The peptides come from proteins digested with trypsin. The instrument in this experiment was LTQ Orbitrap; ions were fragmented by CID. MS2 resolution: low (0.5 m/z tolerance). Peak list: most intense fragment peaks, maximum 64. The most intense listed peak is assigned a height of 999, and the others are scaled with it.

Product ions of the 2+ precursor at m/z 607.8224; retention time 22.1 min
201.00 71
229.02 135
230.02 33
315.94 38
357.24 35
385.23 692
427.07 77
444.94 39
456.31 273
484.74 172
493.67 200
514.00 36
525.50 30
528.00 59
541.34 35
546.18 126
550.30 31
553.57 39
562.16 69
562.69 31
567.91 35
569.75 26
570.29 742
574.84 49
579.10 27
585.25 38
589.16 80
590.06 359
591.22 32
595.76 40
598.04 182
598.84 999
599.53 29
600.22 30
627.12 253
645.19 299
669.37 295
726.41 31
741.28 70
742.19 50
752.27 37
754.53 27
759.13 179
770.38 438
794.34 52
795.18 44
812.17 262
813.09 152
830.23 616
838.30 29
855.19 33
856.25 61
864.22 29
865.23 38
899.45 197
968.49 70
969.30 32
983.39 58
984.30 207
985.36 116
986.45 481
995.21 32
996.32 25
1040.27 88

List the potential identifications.
DLSETVNAPIR (prob. 99%)

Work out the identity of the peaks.
y(3) at 385.23 | y(4) at 456.31 | y(5) at 570.29 | y(6) at 669.37 | y(7) at 770.38 | y(8) at 899.45 | y(9) at 986.45 | y(9)++ at 493.67 | y(10)++ at 550.30 | b(2) at 229.02 | b(3) at 315.94 | b(5) at 546.18 | b(6) at 645.19 | b(8) at 830.23 | y(9)-H2O at 968.49 | y(9)-H2O++ at 484.74 | b(4)-H2O at 427.07 | b(7)-H2O at 741.28 | a(2) at 201.00 | p-H2O++ at 598.84 | y(9)-H2O M+1 at 969.30

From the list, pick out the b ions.
b2, b3, b5, b6 and b8.

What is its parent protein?
Valine--tRNA ligase (valS, Q9HMG9, Halobacterium salinarum), residues 772 to 782.